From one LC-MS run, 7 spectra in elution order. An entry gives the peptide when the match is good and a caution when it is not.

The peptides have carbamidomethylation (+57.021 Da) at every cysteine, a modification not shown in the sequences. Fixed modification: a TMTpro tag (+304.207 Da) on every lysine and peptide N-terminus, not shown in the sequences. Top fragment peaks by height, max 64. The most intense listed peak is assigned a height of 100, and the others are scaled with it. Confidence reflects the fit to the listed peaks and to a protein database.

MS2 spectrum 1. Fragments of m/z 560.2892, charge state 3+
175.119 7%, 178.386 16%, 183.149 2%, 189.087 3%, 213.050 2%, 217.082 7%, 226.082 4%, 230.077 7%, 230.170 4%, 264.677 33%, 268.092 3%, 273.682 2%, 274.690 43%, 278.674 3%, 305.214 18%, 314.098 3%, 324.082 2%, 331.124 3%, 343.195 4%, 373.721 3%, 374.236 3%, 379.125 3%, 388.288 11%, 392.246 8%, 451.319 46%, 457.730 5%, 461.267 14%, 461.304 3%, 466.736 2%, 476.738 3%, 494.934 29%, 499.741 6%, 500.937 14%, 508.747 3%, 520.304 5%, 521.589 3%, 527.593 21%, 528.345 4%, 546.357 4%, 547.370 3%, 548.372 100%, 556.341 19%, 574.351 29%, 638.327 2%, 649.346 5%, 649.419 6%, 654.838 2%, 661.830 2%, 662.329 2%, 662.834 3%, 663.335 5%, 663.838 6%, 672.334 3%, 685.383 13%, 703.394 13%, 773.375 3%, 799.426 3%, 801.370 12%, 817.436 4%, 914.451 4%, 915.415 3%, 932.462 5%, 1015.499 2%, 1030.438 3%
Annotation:
m/z 189.087: internal-DT-CO
m/z 217.082: internal-DT
m/z 230.077: internal-ND
m/z 274.690: y2++
m/z 305.214: cleaved tag
m/z 331.124: internal-NDT
m/z 373.721: y4-H2O++
m/z 392.246: b1
m/z 451.319: y1
m/z 461.267: b2-H3PO4
m/z 548.372: y2
m/z 574.351: b3-H3PO4
m/z 649.419: y3
m/z 672.334: b3
m/z 703.394: b4-H3PO4
m/z 773.375: a4
m/z 801.370: b4
m/z 817.436: b5-H3PO4
m/z 915.415: b5
m/z 932.462: b6-H3PO4
m/z 1030.438: b6
Assignment: SS(+79.97)LENDTPK (fairly confident, 95%)

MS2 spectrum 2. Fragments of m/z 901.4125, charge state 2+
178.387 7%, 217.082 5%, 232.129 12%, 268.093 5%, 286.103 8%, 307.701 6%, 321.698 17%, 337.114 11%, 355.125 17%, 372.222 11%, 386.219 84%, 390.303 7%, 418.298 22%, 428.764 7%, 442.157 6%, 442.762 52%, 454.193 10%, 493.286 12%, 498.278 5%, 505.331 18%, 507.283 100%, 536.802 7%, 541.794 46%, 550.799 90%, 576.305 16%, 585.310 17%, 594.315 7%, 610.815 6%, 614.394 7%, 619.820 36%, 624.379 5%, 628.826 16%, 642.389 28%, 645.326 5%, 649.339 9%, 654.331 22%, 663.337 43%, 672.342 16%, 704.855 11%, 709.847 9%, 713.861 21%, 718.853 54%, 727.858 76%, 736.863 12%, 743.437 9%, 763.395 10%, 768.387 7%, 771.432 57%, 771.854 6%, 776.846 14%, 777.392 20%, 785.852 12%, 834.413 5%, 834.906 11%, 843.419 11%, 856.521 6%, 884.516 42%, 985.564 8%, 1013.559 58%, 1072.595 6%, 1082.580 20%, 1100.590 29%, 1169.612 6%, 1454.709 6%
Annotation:
m/z 217.082: internal-ES
m/z 232.129: y2
m/z 390.303: a1
m/z 418.298: b1
m/z 498.278: b6-H2O++
m/z 505.331: b2
m/z 507.283: b6++
m/z 541.794: b7-H2O++
m/z 550.799: b7++
m/z 585.310: b8-H2O++
m/z 594.315: b8++
m/z 614.394: a3
m/z 624.379: b3-H2O
m/z 628.826: b9-H3PO4++
m/z 642.389: b3
m/z 672.342: b10-H3PO4++
m/z 736.863: b11-H3PO4++
m/z 743.437: a4
m/z 771.432: b4
m/z 776.846: b11-H2O++
m/z 785.852: b11++
m/z 856.521: a5
m/z 884.516: b5
m/z 985.564: a6
m/z 1013.559: b6
m/z 1072.595: a7
m/z 1082.580: b7-H2O
m/z 1100.590: b7
m/z 1169.612: b8-H2O
Assignment: ISHELESSS(+79.97)SEVN (tentative, 55%); alternatively ISHELESS(+79.97)SSEVN (doubtful, 30%); alternatively ISHELESSSS(+79.97)EVN (doubtful, 10%)
Too few site-determining ions to place the modification firmly.

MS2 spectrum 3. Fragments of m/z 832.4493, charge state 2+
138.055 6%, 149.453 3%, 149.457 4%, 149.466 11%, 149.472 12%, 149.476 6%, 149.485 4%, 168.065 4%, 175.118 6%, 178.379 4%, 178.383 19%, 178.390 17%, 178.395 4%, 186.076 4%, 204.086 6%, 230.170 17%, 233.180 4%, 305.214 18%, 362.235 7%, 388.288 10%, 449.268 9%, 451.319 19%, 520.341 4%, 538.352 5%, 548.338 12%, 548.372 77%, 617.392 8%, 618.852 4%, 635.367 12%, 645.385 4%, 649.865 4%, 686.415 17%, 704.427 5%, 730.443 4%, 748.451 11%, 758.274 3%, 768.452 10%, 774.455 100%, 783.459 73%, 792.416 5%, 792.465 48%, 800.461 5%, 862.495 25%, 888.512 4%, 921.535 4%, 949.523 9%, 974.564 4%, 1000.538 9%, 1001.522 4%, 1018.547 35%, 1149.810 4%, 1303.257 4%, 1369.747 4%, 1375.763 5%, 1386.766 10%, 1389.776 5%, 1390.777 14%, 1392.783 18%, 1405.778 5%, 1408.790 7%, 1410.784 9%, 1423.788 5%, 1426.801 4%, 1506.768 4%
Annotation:
m/z 305.214: cleaved tag
m/z 362.235: b1
m/z 449.268: b2
m/z 451.319: y1
m/z 520.341: a3
m/z 548.338: b3
m/z 548.372: y2
m/z 617.392: y3-H3PO4
m/z 635.367: b4
m/z 704.427: y4-H3PO4
m/z 730.443: b5-H2O
m/z 748.451: b5
m/z 783.459: precursor-H3PO4++
m/z 862.495: b6
m/z 921.535: a7
m/z 949.523: b7
m/z 1018.547: b8-H3PO4
Assignment: GSVSLNSS(+79.97)PK (confident, 98%)

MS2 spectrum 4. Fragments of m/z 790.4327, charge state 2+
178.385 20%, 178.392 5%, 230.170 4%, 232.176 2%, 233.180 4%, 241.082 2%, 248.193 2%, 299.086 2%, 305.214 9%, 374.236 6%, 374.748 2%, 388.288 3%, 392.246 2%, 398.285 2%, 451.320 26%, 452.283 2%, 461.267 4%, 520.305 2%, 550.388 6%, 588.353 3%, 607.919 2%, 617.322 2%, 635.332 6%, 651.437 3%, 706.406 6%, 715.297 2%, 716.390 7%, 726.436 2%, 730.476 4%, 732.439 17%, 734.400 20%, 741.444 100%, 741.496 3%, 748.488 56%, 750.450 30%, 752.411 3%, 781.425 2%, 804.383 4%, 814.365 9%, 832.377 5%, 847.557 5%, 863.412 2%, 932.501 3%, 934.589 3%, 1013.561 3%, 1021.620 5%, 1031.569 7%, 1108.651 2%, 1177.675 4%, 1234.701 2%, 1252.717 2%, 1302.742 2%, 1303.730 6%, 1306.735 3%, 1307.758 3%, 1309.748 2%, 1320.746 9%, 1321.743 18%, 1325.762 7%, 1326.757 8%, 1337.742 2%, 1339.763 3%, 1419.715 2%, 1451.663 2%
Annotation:
m/z 305.214: cleaved tag
m/z 374.748: y4++
m/z 451.320: y1
m/z 461.267: b2-H3PO4
m/z 550.388: y2
m/z 635.332: b4-H3PO4
m/z 651.437: y3
m/z 715.297: b4-H2O
m/z 730.476: y4-H2O
m/z 734.400: b5-H3PO4
m/z 741.444: precursor-H3PO4++
m/z 748.488: y4
m/z 781.425: precursor-H2O++
m/z 804.383: a5
m/z 814.365: b5-H2O
m/z 832.377: b5
m/z 847.557: y5
m/z 932.501: b7-H3PO4
m/z 934.589: y6
m/z 1021.620: y7
m/z 1031.569: b8-H3PO4
m/z 1108.651: y8
Assignment: S(+79.97)SSSVPTVK (tentative, 60%); alternatively SS(+79.97)SSVPTVK (tentative, 40%)
Too few site-determining ions to place the modification firmly.

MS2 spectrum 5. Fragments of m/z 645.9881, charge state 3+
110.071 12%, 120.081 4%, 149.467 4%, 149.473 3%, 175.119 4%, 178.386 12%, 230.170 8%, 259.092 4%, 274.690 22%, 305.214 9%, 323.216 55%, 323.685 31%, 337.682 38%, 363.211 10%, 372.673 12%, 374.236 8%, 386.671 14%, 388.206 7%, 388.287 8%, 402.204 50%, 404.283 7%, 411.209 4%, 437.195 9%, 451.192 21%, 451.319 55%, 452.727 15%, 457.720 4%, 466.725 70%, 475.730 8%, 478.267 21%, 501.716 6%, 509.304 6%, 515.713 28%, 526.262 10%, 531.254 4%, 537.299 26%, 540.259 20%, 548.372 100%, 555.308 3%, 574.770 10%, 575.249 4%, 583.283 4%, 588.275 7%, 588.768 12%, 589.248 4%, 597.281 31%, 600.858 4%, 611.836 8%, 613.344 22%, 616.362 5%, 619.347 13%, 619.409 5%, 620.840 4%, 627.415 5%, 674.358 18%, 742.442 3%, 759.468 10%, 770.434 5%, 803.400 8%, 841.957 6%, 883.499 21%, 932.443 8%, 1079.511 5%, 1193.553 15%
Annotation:
m/z 110.071: immonium H
m/z 120.081: immonium F
m/z 259.092: internal-EE
m/z 274.690: y2++
m/z 305.214: cleaved tag
m/z 323.216: y3++
m/z 337.682: b3-H3PO4++
m/z 386.671: b3++
m/z 402.204: b4-H3PO4++
m/z 451.192: b4++
m/z 451.319: y1
m/z 466.725: b5-H3PO4++
m/z 515.713: b5++
m/z 537.299: b2-H3PO4
m/z 540.259: b6-H3PO4++
m/z 548.372: y2
m/z 589.248: b6++
m/z 597.281: b7-H3PO4++
m/z 627.415: y3-H2O
m/z 674.358: b3-H3PO4
m/z 742.442: y4-NH3
m/z 759.468: y4
m/z 803.400: b4-H3PO4
m/z 932.443: b5-H3PO4
m/z 1079.511: b6-H3PO4
m/z 1193.553: b7-H3PO4
Assignment: S(+79.97)YHEEFNPPK (confident, 99%)

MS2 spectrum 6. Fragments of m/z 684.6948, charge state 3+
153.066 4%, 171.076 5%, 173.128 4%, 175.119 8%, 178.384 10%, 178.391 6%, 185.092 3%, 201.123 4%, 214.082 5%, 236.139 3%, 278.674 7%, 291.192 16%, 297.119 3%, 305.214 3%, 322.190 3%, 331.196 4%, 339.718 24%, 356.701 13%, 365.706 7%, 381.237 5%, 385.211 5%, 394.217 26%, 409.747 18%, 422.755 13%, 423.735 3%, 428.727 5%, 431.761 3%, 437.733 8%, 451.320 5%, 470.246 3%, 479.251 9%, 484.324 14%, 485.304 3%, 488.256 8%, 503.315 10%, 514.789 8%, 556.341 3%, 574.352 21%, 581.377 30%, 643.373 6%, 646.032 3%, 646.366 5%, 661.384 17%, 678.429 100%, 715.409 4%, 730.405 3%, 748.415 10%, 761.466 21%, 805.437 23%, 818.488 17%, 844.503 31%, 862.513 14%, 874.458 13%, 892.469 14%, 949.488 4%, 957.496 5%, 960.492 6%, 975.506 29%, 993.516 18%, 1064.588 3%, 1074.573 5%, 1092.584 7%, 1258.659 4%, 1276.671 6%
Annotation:
m/z 173.128: internal-TV-CO
m/z 175.119: y1
m/z 201.123: internal-TV
m/z 291.192: y5++
m/z 305.214: cleaved tag
m/z 339.718: y6++
m/z 381.237: y7-H2O++
m/z 431.761: y8-H3PO4++
m/z 484.324: y4
m/z 485.304: b2-H2O
m/z 503.315: b2
m/z 556.341: b3-H2O
m/z 574.352: b3
m/z 581.377: y5
m/z 643.373: b4-H2O
m/z 661.384: b4
m/z 678.429: y6
m/z 730.405: b5-H2O
m/z 748.415: b5
m/z 761.466: y7-H2O
m/z 805.437: b6
m/z 862.513: y8-H3PO4
m/z 874.458: b7-H2O
m/z 892.469: b7
m/z 960.492: y8
m/z 975.506: b8-H2O
m/z 993.516: b8
m/z 1064.588: a9
m/z 1074.573: b9-H2O
m/z 1092.584: b9
m/z 1276.671: b11-H3PO4
Assignment: PTASSGSTVT(+79.97)TPPPLVR (fairly confident, 90%)

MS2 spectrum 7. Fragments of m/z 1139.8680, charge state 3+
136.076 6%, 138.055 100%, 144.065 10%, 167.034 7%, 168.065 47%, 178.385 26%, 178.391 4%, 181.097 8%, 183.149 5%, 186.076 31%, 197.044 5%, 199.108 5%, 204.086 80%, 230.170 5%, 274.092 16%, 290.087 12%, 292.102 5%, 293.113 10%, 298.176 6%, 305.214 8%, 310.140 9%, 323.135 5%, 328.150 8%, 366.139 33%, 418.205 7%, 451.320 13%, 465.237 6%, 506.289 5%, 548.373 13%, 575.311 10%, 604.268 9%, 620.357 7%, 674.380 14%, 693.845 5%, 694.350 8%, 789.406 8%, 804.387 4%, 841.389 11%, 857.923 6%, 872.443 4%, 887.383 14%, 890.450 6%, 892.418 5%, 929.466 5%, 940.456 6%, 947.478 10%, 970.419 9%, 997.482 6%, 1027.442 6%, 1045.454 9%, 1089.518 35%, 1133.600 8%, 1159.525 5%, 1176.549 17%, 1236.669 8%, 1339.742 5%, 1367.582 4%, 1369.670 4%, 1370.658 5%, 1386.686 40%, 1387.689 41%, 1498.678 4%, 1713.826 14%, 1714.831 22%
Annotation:
m/z 298.176: internal-PLS
m/z 305.214: cleaved tag
m/z 310.140: internal-PTE-H2O
m/z 328.150: internal-PTE
m/z 418.205: y3
m/z 506.289: b2
m/z 575.311: b3-H3PO4
m/z 604.268: y5
m/z 674.380: b4-H3PO4
m/z 693.845: y13++
m/z 694.350: y13++ iso1
m/z 789.406: b5-H3PO4
m/z 804.387: y7
m/z 887.383: b5
m/z 890.450: b6-H3PO4
m/z 947.478: b7-H3PO4
m/z 970.419: b6-H2O
m/z 1027.442: b7-H2O
m/z 1045.454: b7
m/z 1089.518: y10
m/z 1159.525: y11-NH3
m/z 1176.549: y11
m/z 1369.670: y13-NH3
m/z 1370.658: y13-NH3 iso1
m/z 1386.686: y13
m/z 1387.689: y13 iso1
m/z 1498.678: b12-H2O
m/z 1713.826: y16
m/z 1714.831: y16 iso1
Assignment: SNS(+79.97)VDTGPSSSLSTPTEPLSPTSSLGEERN (fairly confident, 85%); alternatively S(+79.97)NSVDTGPSSSLSTPTEPLSPTSSLGEERN (doubtful, 5%)
Too few site-determining ions to place the modification firmly.

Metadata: Sample species: Mus musculus. Sample conditions: strain: Collaborative Cross strains (mixed in multiplex); material: kidney; treatment: fasted 6 hours; extract: Fe-NTA phosphopeptide enrichment; multiplexed samples: male and female mice of 58 Collaborative Cross strains plus pooled reference. The peptides result from digestion with Lys-C. The technique used to fragment the peptides was HCD.